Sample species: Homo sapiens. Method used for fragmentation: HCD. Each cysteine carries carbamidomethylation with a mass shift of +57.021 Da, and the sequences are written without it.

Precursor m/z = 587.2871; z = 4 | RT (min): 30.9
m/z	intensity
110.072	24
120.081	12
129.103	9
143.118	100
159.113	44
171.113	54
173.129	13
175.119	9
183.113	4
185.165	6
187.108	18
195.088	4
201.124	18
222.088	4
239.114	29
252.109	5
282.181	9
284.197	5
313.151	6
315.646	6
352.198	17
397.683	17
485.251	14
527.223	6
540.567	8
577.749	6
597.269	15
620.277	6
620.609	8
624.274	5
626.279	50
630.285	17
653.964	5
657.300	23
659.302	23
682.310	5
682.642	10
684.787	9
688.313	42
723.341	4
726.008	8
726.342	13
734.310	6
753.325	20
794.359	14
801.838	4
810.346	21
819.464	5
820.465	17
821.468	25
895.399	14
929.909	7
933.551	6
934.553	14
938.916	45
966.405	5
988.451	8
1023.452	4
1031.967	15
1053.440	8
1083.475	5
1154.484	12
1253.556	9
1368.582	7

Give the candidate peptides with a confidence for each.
{"AVISVSGINHDVTSGDHGDYFR": "99%"}

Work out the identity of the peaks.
[(110.07, "immonium H"), (120.08, "immonium F"), (143.12, "a(2)"), (159.11, "internal SV-CO"), (171.11, "b(2)"), (173.13, "internal IS-CO"), (175.12, "y(1)"), (183.11, "internal IS-H2O"), (187.11, "internal SV"), (195.09, "internal HG"), (201.12, "internal IS"), (252.11, "internal NH"), (284.20, "b(3)"), (397.68, "y(6)++"), (485.25, "y(3)"), (527.22, "y(9)++"), (540.57, "y(14)+++"), (577.75, "y(10)++"), (597.27, "y(16)+++"), (626.28, "y(17)+++"), (657.30, "y(5)"), (659.30, "y(18)+++"), (688.31, "y(19)+++"), (726.01, "y(20)+++"), (726.34, "y(20)+++ isotope"), (753.33, "y(13)++"), (794.36, "y(6)"), (801.84, "y(14)-NH3++"), (810.35, "y(14)++"), (895.40, "y(16)++"), (929.91, "y(17)-H2O++"), (938.92, "y(17)++"), (966.41, "y(8)"), (988.45, "y(18)++"), (1023.45, "y(19)-NH3++"), (1031.97, "y(19)++"), (1053.44, "y(9)"), (1154.48, "y(10)"), (1253.56, "y(11)"), (1368.58, "y(12)")]